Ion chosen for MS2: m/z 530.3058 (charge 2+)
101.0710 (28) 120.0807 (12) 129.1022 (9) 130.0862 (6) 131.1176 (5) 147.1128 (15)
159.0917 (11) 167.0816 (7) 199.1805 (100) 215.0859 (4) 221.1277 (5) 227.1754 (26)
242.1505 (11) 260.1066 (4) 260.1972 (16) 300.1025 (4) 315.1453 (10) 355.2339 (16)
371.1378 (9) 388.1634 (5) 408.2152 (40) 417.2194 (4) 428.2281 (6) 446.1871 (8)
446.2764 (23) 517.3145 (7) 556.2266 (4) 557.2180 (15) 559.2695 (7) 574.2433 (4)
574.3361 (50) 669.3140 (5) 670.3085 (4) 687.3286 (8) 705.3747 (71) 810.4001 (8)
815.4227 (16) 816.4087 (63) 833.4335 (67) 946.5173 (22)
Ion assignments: 147.1128 y1 +K, 260.1972 y2 +L, 446.2764 y3 +W, 517.3145 y4 +A, 574.3361 y5 +G, 705.3747 y6 +M, 833.4335 y7 +Q, 417.2194 y7²⁺, 946.5173 y8 +L, 227.1754 b2 +LL, 355.2339 b3 +Q, 129.1022 y1-H2O, 130.0862 y1-NH3, 816.4087 y7-NH3, 199.1805 a2, 242.1505 internal-LQ, 260.1066 internal-QM, 315.1453 internal-GAW, 388.1634 internal-QMGA, 428.2281 internal-GAWL, 446.1871 internal-MGAW, 101.0710 imm. Q, 159.0917 imm. W
Top candidate: LLQMGAWLK
Conf.: secure
Other contenders: none
Mods: none
Formula: C50H82N12O11S
Monoisotopic mass: 1058.5947 Da
Mass error: +2.2 ppm
Protein match: alpha-L-fucosidase (Celly_0449, F0R9G2)
Residues: 373-381
Order not shown by the fragments: none

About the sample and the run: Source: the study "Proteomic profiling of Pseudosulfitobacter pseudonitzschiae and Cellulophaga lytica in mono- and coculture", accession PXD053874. Species in the dataset: Cellulophaga lytica and Pseudosulfitobacter pseudonitzschiae. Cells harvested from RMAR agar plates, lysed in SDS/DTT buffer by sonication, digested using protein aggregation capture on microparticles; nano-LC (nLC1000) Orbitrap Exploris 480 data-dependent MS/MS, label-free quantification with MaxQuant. Recorded for this sample: material: cells from agar colonies; medium: RMAR agar (1.2% agar). The protease used was trypsin. MS/MS on Orbitrap Exploris 480, fragmentation by HCD.